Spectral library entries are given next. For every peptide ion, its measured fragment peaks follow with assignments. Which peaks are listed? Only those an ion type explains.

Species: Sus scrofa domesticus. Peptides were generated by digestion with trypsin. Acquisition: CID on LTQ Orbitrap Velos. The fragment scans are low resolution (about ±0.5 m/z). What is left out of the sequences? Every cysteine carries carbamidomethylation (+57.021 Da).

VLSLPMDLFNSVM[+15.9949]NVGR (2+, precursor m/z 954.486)
282.19: 15 = b3-H2O
395.34: 25 = b4-H2O
445.27: 23 = y4
592.35: 46 = y5
673.34: 9 = y6-H2O
691.52: 18 = y6
748.48: 47 = y13^2
892.46: 23 = y8
1495.79: 100 = y13
1496.95: 95 = y13 iso1
1676.93: 17 = b15
Certainty: near certain

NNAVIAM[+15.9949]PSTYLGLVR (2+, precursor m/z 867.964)
283.18: 4 = b3-NH3
300.17: 11 = b3
382.26: 2 = b4-NH3
399.26: 7 = b4
444.39: 3 = y4
495.25: 3 = b5-NH3
512.36: 4 = b5
557.41: 2 = y5
566.31: 4 = b6-NH3
567.31: 2 = b6-NH3 iso1
576.98: 2 = y10^2
583.35: 4 = b6
713.39: 19 = b7-NH3
714.45: 2 = b7-NH3 iso1
718.77: 2 = y13^2
720.56: 2 = y6
730.45: 10 = b7
908.52: 3 = y8
1005.65: 100 = y9
1006.66: 26 = y9 iso1
1152.69: 19 = y10
1153.62: 3 = y10 iso1
1178.66: 2 = b11
1223.72: 31 = y11
1224.73: 8 = y11 iso1
1336.79: 23 = y12
1337.81: 8 = y12 iso1
1435.90: 5 = y13
1560.85: 1 = b15
1561.94: 1 = b15 iso1
Certainty: near certain

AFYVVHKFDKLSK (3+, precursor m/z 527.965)
191.08: 26 = a2
219.12: 7 = b2
382.25: 2 = b3
475.36: 4 = y4
551.48: 10 = y9^2
590.50: 3 = y5
600.94: 23 = y10^2
673.55: 23 = y11-H2O^2
682.76: 100 = y11^2
717.47: 3 = b6
737.49: 6 = y6
756.17: 12 = y12^2
865.65: 3 = y7
Certainty: near certain